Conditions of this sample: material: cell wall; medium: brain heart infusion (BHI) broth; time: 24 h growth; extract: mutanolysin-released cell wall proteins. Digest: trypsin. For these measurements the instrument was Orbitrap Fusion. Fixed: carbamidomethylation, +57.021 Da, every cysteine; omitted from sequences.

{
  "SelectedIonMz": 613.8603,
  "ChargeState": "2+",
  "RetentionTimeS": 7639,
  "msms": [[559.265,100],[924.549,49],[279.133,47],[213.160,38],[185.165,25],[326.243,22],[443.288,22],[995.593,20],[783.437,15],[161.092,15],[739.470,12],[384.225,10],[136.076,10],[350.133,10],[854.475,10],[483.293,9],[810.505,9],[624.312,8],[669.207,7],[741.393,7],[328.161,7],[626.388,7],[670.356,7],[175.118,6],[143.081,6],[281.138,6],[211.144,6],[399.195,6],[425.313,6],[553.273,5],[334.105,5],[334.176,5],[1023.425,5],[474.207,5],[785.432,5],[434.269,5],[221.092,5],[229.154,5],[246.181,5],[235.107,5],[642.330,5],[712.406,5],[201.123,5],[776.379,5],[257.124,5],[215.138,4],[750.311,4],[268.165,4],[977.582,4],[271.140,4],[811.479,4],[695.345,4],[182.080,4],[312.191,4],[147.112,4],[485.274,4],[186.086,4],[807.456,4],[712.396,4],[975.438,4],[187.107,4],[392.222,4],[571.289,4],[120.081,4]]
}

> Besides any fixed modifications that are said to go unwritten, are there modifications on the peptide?
No reportable modification.

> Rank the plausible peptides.
VIIVGSGLAGGAAAA
Probability correct: 99%
Next best: nothing close

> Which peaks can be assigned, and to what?
- y2-H2O, 143.081
- y2, 161.092
- a2, 185.165
- int(AGG), 186.086
- b2, 213.160
- int(AGGA), 257.124
- int(GAAA), 271.140
- b3, 326.243
- b4, 425.313
- b7, 626.388
- b8, 739.470
- b9, 810.505
- b11, 924.549
- b12-H2O, 977.582
- b12, 995.593

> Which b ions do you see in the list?
b2, b3, b4, b7, b8, b9, b11 and b12.

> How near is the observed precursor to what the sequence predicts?
Taking 613.8588 as the calculated m/z, the error equals +2.5 ppm.

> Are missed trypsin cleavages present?
No, none.